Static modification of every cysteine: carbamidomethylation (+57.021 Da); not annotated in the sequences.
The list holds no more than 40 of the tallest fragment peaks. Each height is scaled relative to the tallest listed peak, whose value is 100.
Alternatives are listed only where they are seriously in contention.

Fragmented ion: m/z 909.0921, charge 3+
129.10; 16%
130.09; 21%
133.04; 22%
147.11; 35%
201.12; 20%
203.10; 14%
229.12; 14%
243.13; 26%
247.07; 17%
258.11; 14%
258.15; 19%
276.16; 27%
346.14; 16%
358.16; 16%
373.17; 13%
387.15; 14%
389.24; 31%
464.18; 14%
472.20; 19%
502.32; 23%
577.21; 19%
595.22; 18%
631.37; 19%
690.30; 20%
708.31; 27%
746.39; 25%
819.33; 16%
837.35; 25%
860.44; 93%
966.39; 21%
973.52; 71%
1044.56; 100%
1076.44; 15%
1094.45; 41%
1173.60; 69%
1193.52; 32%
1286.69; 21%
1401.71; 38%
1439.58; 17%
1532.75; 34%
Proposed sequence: TTCTMLEEQVMDLEALNDELLEK (confidence 0.99)
PTMs: only the fixed ones | Elemental formula: C113H189N27O44S3 | Theoretical neutral mass: 2724.2544 Da | Matched intensity: 99% | Source protein: Citron Rho-interacting kinase (CIT, O14578) | Organism: Homo sapiens | Precursor neutral mass: 2724.254 Da | Order not shown by the fragments: C3-T4
Marked peaks:
129.10 y1-H2O
130.09 y1-NH3
133.04 immonium C(cam)
147.11 y1
201.12 internal-DL-CO
203.10 b2
229.12 internal-DL
243.13 internal-LE
247.07 internal-MD
258.11 internal-EQ
258.15 y2-H2O
276.16 y2
346.14 internal-VMD
358.16 internal-DLE
387.15 internal-EEQ
389.24 y3
464.18 b4
472.20 internal-LNDE
502.32 y4
577.21 b5-H2O
595.22 b5
631.37 y5
690.30 b6-H2O
708.31 b6
746.39 y6
819.33 b7-H2O
837.35 b7
860.44 y7
966.39 b8
973.52 y8
1044.56 y9
1076.44 b9-H2O
1094.45 b9
1173.60 y10
1193.52 b10
1286.69 y11
1401.71 y12
1439.58 b12
1532.75 y13

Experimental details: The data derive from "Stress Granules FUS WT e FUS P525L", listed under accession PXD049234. The biological material was derived from Homo sapiens. Recorded for this sample: material: stress granule immunoprecipitate; genotype: FUS wild type; treatment: anti-GFP pull-down (GFP-G3BP1); stress: sodium arsenite 0.5 mM. Proteolysis: trypsin. Recorded with HCD fragmentation (instrument: Orbitrap Exploris 480).